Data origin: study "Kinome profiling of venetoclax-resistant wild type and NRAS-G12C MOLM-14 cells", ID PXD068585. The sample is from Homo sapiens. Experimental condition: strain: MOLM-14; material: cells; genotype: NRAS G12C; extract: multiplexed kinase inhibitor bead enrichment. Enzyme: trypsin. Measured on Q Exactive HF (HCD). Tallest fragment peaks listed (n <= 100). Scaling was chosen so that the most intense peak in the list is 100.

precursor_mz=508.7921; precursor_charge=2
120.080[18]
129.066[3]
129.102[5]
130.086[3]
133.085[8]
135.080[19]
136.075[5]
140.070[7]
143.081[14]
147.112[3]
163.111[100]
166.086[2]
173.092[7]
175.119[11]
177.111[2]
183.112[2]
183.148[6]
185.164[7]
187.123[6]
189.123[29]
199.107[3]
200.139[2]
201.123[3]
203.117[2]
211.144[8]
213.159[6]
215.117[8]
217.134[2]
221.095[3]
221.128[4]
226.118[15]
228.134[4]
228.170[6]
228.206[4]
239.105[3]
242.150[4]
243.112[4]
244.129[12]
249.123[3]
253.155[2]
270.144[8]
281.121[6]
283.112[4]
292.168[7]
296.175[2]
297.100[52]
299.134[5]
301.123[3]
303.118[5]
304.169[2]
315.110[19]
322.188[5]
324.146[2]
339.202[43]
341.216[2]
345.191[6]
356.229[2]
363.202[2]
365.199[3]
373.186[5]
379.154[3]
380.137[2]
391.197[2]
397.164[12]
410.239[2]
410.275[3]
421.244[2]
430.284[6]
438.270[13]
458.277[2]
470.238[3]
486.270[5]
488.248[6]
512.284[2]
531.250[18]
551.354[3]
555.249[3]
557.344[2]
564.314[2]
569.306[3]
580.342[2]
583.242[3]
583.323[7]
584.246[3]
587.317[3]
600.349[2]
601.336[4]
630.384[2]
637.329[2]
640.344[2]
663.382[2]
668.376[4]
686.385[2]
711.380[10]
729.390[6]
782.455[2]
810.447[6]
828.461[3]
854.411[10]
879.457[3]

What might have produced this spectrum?
AATFPLQVLG - near certain, 99%

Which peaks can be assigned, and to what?
F immonium (120.080), b2 (143.081), y2 (189.123), b3-H2O (226.118), b3 (244.129), a4 (363.202), b4-H2O (373.186), b4 (391.197), b5-H2O (470.238), b5 (488.248), b6-H2O (583.323), b6 (601.336), b7-H2O (711.380), b7 (729.390), b8-H2O (810.447), b8 (828.461)

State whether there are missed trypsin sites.
No missed sites.

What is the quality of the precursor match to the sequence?
The calculated value is m/z 508.7924, and the resulting error is -0.6 ppm.

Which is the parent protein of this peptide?
Pyridoxal kinase (PDXK, O00764), residues 23 to 32.

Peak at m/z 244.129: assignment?
At m/z 244.129: b3, corresponding to the first 3 residues (AAT), charge 1+.